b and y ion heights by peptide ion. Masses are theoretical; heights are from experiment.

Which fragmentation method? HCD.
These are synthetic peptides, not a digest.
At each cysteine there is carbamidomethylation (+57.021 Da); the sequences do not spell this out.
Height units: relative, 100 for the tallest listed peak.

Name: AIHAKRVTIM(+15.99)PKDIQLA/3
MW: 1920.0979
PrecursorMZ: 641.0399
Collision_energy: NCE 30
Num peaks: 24
185.128 14 b2
203.139 98 y2
322.187 65 b3
331.198 9 y3
339.214 4 b6²⁺
388.748 4 b7²⁺
393.224 20 b4
439.272 9 b8²⁺
444.282 3 y4
495.814 17 b9²⁺
521.319 4 b5
569.332 90 b10²⁺
617.858 5 b11²⁺
681.906 23 b12²⁺
739.419 68 b13²⁺
764.948 20 y13²⁺
784.456 16 y7
795.961 100 b14²⁺
800.466 37 y14²⁺
859.990 100 b15²⁺
868.996 30 y15²⁺
916.532 6 b16²⁺
990.621 8 b9
1137.656 19 b10

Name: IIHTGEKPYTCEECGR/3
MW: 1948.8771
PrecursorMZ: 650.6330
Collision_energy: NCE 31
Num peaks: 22
175.119 7 y1
227.175 7 b2
232.140 3 y2
364.234 30 b3
392.171 12 y3
456.171 3 y7²⁺
465.282 4 b4
521.214 13 y4
586.229 20 y9²⁺
650.256 40 y5
650.276 40 y10²⁺
650.821 100 b11²⁺
715.343 3 b12²⁺
743.308 21 y12²⁺
779.441 3 b7
793.832 66 y13²⁺
810.287 29 y6
862.362 45 y14²⁺
911.335 40 y7
1074.398 13 y8
1171.451 73 y9
1485.610 7 y12

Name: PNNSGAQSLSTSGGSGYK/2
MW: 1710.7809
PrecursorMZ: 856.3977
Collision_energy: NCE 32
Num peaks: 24
147.113 13 y1
212.103 65 b2
310.176 9 y2
326.146 47 b3
367.198 16 y3
413.178 25 b4
454.230 14 y4
470.199 6 b5
511.251 12 y5
541.237 17 b6
568.273 36 y6
655.305 40 y7
669.295 21 b7
756.352 51 y8
807.871 7 y17²⁺
843.384 100 y9
956.468 39 y10
1043.500 89 y11
1171.559 44 y12
1242.596 29 y13
1299.618 53 y14
1386.650 34 y15
1500.693 27 y16
1614.735 8 y17

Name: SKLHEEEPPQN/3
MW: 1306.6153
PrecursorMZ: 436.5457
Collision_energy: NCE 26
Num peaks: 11
133.061 54 y1
216.134 2 b2
427.206 24 b7²⁺
466.277 4 b4
475.733 100 b8²⁺
524.259 34 b9²⁺
588.288 11 b10²⁺
595.320 3 b5
724.362 5 b6
853.405 23 b7
950.458 9 b8

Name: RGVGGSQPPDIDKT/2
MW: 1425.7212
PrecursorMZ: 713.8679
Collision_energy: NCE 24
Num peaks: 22
248.160 31 y2
313.198 3 b3
321.670 2 b7²⁺
363.187 19 y3
370.196 3 b8²⁺
418.722 1 b9²⁺
427.241 1 b5
476.271 20 y4
514.273 7 b6
532.778 4 b11²⁺
590.291 3 b12²⁺
642.332 100 b7
654.339 19 b13²⁺
688.351 6 y6
739.385 9 b8
785.404 38 y7
836.437 1 b9
951.464 37 b10
1064.548 31 b11
1114.537 1 y11
1179.575 45 b12
1270.627 1 y13

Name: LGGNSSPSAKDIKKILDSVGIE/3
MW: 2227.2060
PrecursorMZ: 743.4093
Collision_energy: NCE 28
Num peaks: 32
148.060 66 y1
171.113 32 b2
228.134 8 b3
261.145 26 y2
318.166 12 y3
342.177 9 b4
417.234 4 y4
429.209 3 b5
504.266 3 y5
507.746 2 b11²⁺
516.241 3 b6
607.871 8 y11²⁺
619.293 1 y6
692.383 3 b14²⁺
732.377 3 y7
748.925 6 b15²⁺
805.467 7 b16²⁺
856.993 19 y16²⁺
862.981 8 b17²⁺
900.509 14 y17²⁺
906.497 8 b18²⁺
944.025 14 y18²⁺
956.031 40 b19²⁺
973.556 2 y9
984.542 100 b20²⁺
1001.047 4 y19²⁺
1014.485 8 b11
1029.557 12 y20²⁺
1041.084 24 b21²⁺
1058.068 28 y21²⁺
1101.651 2 y10
1127.569 3 b12

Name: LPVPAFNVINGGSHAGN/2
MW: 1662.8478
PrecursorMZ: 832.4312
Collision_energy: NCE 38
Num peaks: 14
133.061 13 y1
211.144 100 b2
310.213 13 b3
398.178 18 y4
485.210 10 y5
542.232 4 y6
599.253 13 y7
713.296 24 y8
826.380 18 y9
925.449 6 y10
1039.492 9 y11
1186.560 10 y12
1257.597 5 y13
1354.650 17 y14